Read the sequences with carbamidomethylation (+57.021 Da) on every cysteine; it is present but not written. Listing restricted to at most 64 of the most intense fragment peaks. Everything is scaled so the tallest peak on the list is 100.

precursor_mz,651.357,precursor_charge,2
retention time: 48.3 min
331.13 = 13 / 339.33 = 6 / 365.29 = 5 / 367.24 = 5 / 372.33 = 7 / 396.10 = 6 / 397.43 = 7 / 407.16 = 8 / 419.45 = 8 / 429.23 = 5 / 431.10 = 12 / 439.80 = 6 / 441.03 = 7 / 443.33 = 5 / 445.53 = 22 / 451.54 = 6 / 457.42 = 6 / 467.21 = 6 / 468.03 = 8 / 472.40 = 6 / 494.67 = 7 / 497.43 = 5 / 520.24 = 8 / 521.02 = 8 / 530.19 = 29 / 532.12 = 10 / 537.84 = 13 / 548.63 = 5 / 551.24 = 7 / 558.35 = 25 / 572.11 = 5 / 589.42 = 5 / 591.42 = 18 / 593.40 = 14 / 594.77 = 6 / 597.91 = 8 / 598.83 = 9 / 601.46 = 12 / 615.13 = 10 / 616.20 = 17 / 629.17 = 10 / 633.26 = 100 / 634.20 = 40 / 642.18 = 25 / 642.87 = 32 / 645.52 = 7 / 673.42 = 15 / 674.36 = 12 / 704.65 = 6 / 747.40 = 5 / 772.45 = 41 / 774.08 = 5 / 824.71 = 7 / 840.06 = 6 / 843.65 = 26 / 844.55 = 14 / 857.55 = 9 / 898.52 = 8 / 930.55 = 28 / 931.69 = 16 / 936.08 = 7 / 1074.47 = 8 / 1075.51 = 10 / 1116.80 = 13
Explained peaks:
  331.13 y3 +LAK
  558.35 y5 +IN
  673.42 y6 +D
  772.45 y7 +V
  843.65 y8 +A
  930.55 y9 +S
  372.33 b4
  530.19 b6 +SA
  629.17 b7 +V
  857.55 b9 +DI
  431.10 a5
  642.18 prec-H2O^2+
  844.55 y8 iso1
  931.69 y9 iso1
Peptide matches: {"VSGQSAVDINLAK": "high, 99%"}
Mods: none | Calculated mass: 1300.6987 Da | Bond coverage: 7 of 12 | Neutral mass: 1300.699 Da | Order not shown by the fragments: V1-Q4, L11-K13

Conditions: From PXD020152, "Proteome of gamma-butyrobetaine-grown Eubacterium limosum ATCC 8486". The sample was sourced from Eubacterium limosum. The sample: strain: ATCC 8486; genome: CP019962.1; material: cells; treatment: gamma-butyrobetaine as growth substrate; dose: 50 mM; medium: defined anaerobic low salt medium. Protein cleavage by trypsin. Which instrument? Orbitrap Fusion. MS2 resolution: low (0.5 m/z tolerance).